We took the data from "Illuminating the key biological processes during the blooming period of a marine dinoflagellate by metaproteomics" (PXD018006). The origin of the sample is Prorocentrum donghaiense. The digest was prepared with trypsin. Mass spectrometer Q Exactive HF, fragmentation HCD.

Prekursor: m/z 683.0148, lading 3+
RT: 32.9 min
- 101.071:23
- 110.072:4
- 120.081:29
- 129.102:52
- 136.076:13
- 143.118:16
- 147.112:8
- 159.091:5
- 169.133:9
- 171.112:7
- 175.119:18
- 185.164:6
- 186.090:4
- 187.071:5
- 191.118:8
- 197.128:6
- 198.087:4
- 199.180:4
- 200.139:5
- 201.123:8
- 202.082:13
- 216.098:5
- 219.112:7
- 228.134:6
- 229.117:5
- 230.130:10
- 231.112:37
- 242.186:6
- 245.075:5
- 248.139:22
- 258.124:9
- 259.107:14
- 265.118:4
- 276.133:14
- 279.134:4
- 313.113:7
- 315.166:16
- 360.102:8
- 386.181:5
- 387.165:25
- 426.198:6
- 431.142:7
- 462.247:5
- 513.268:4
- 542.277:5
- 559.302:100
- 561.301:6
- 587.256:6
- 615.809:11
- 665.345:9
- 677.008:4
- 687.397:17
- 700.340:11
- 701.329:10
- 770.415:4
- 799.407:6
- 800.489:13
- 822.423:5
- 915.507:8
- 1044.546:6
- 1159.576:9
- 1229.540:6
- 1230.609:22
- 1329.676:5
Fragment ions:
y1	175.119
y4	462.247
y5	559.302
y6	687.397
y8	915.507
y9	1044.546
y10	1159.576
y11	1230.609
y11^2	615.809
y12	1329.676
y12^2	665.345
y15^2	822.423
b2	276.133
y5-NH3	542.277
b2-H2O	258.124
b2-NH3	259.107
b3-H2O	386.181
b3-NH3	387.165
b5-H2O	587.256
b6-H2O	700.340
b6-NH3	701.329
b7-H2O	799.407
b11-H2O	1229.540
a1	101.071
a2	248.139
precursor-H2O^3	677.008
int VA-CO	143.118
int VA	171.112
int AD	187.071
int QS-H2O	198.087
int NL-CO	200.139
int DL-CO	201.123
int SN	202.082
int QS	216.098
int NL	228.134
int DL	229.117
int LK	242.186
int DE	245.075
int SNL	315.166
int DED	360.102
int ADED	431.142
Imm-F	120.081
Best candidate: QFQSNLVADEDLKPGMVR
Match probability: 99%
Alternative assignments: none
Modified residues: none | Calculated monoisotopic mass: 2046.0204 Da | Intensity explained: 70% | Cleavage: one end was not made by the enzyme